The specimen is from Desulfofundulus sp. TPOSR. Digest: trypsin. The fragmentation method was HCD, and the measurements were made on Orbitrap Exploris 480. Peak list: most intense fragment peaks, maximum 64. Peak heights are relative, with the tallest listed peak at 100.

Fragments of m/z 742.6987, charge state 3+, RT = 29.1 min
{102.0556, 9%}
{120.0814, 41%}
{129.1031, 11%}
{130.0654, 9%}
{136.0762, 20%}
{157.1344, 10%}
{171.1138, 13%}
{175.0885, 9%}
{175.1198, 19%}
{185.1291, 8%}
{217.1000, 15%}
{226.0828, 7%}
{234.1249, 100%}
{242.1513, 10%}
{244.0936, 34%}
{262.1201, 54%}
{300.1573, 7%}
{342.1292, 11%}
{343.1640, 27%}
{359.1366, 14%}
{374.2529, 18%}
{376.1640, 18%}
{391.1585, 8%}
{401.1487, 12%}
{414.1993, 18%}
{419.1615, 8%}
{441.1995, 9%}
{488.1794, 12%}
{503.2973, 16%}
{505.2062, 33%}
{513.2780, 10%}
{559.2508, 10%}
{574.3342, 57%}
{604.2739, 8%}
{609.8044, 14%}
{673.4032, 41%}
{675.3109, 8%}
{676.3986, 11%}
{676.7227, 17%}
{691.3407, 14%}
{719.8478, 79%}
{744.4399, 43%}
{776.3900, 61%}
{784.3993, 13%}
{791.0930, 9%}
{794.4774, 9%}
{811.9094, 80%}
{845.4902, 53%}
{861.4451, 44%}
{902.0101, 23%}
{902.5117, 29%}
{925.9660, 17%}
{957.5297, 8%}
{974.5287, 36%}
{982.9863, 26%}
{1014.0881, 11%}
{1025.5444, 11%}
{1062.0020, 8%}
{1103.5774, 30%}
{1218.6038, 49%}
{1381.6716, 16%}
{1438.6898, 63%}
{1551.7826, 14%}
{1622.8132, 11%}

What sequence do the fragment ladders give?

Precursor at m/z 742.6987 and 3+, hence neutral mass 2225.074 Da.

For the y series, read from the C-terminus and start from water plus a proton (19.018):
y1 175.1198: +156.1020 = R
y3 374.2529: +199.1331 = a gap that may be A + K (this step gives no order)
y4 503.2973: +129.0444 = E
y5 574.3342: +71.0369 = A
y6 673.4032: +99.0690 = V
y7 744.4399: +71.0367 = A
y8 845.4902: +101.0503 = T
y9 974.5287: +129.0385 = E
y10 1103.5774: +129.0487 = E
y11 1218.6038: +115.0264 = D
y12 1381.6716: +163.0678 = Y
y13 1438.6898: +57.0182 = G
y14 1551.7826: +113.0928 = L/I
y15 1622.8132: +71.0306 = A
Taking the last y ion from MH+ leaves 603.27 = residues left unassigned

b series, read from the N-terminus, starting from a proton (1.007):
b2 262.1201: +261.1128 = a gap that may be F + N (this step gives no order)
b3 376.1640: +114.0439 = N
b4 505.2062: +129.0422 = E
b5 604.2739: +99.0677 = V
b6 675.3109: +71.0370 = A

That gives <261.1128>NEVALGYDEETAVAE<199.1331>R; these steps do not settle the rest. Read L as L or I.

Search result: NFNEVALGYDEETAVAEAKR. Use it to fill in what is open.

The gap of 261.1128 is NF, calculated 261.111.
The gap of 199.1331 is AK, calculated 199.132.
Whole peptide: calculated 2225.060 Da, measured 2225.074.

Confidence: near certain
Peak annotations: [(234.1249, "a2"), (811.9094, "y15^2"), (719.8478, "y13^2"), (1438.6898, "y13"), (776.3900, "y14^2"), (574.3342, "y5"), (262.1201, "b2"), (845.4902, "y8"), (1218.6038, "y11"), (861.4451, "y16^2"), (744.4399, "y7"), (673.4032, "y6"), (120.0814, "imm. F"), (974.5287, "y9"), (244.0936, "internal NE"), (505.2062, "b4"), (1103.5774, "y10"), (343.1640, "internal NEV"), (982.9863, "y18^2"), (136.0762, "imm. Y"), (175.1198, "y1"), (376.1640, "b3"), (374.2529, "y3"), (414.1993, "internal NEVA"), (925.9660, "y17^2"), (1381.6716, "y12"), (503.2973, "y4"), (359.1366, "b3-NH3"), (691.3407, "y12^2"), (1551.7826, "y14"), (609.8044, "y11^2"), (171.1138, "internal VA"), (488.1794, "b4-NH3"), (1622.8132, "y15"), (242.1513, "internal ALG"), (157.1344, "internal AL-CO"), (102.0556, "imm. E"), (185.1291, "internal AL"), (604.2739, "b5"), (675.3109, "b6"), (300.1573, "internal EVA"), (226.0828, "internal NE-H2O")]